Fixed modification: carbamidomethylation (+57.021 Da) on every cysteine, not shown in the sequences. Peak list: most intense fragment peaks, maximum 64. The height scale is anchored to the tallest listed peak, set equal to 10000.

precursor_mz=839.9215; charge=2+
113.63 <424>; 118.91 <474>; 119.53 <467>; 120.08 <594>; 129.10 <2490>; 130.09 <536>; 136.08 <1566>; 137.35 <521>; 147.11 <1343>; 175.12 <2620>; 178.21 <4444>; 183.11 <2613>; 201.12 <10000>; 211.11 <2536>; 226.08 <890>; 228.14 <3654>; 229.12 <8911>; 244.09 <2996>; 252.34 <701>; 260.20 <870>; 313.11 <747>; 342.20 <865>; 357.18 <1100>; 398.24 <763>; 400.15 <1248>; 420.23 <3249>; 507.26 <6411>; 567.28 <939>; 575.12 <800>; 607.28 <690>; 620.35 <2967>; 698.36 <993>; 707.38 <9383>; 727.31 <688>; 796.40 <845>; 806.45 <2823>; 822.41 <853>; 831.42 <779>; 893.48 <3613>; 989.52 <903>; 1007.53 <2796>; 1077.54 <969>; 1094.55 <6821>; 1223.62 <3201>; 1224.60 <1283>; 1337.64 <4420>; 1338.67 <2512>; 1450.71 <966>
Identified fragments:
mz,ion
147.11,y(1)+ +K
260.20,y(2)+ +I
420.23,y(3)+ +C
507.26,y(4)+ +S
620.35,y(5)+ +L
707.38,y(6)+ +S
806.45,y(7)+ +V
893.48,y(8)+ +S
1007.53,y(9)+ +N
1094.55,y(10)+ +S
1223.62,y(11)+ +E
1337.64,y(12)+ +N
1450.71,y(13)+ +I
229.12,b(2)+ +EV
342.20,b(3)+ +I
129.10,y(1)-H2O+
130.09,y(1)-NH3+
989.52,y(9)-H2O+
1077.54,y(10)-NH3+
211.11,b(2)-H2O+
567.28,b(5)-H2O+
201.12,a(2)+
831.42,parent-NH3++
226.08,internal-NE-H2O
228.14,internal-IN
244.09,internal-NE
357.18,internal-INE
1224.60,y(11)+ M+1
1338.67,y(12)+ M+1
Candidates, best first:
1. EVINESNSVSLSCIK, 0.99
Chemical formula: C69H119N19O27S; Theoretical neutral mass: 1677.8244 Da; Precursor error: +2.4 ppm; Intensity explained: 80%; Bonds covered: 13 of 14; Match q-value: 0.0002; Precursor neutral mass: 1677.828 Da

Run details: Recorded for this sample: run type: standard; material: synthetic tryptic peptide pool. Run on Orbitrap Fusion ETD, fragmented with HCD. No biological sample was used; the peptides were synthesised.